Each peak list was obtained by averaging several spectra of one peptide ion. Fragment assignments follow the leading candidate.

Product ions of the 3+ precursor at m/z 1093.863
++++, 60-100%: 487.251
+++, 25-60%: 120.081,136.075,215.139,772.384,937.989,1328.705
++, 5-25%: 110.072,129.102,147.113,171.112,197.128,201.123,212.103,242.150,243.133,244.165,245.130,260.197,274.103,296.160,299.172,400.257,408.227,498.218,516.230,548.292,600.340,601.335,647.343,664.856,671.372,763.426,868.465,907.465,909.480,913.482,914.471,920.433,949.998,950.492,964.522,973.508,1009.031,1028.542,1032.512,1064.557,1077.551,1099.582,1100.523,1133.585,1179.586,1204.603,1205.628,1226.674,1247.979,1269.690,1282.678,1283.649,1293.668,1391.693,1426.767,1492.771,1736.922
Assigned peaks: 147.113 = y1 +K, 487.251 = y4 +PNE, 600.340 = y5 +L, 671.372 = y6 +A, 913.482 = y8 +EI, 1133.585 = y10 +GY, 1204.603 = y11 +A, 1179.586 = y22++, 129.102 = y1-H2O, 299.172 = internal VQA, 120.081 = imm. F, 136.075 = imm. Y, 601.335 = y5 isotope, 914.471 = y8 isotope
Potential peptides:
- [Succinyl]-FFGVQAGDLFIATTGYTGEAGYEIALPNEK	90%
Elemental formula: C151H219N33O49
Theoretical neutral mass: 3278.5659 Da
Share of listed intensity explained: 30%
Backbone bonds with an ion: 8 of 29
Source protein: Aminomethyltransferase (gcvT, P27248)
Species: Escherichia coli
Residues whose order the peaks leave open: F1-D8, L9-E19, G21-Y22, E23-I24, P27-E29

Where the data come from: This one is from Escherichia coli. Fragmentation technique: HCD.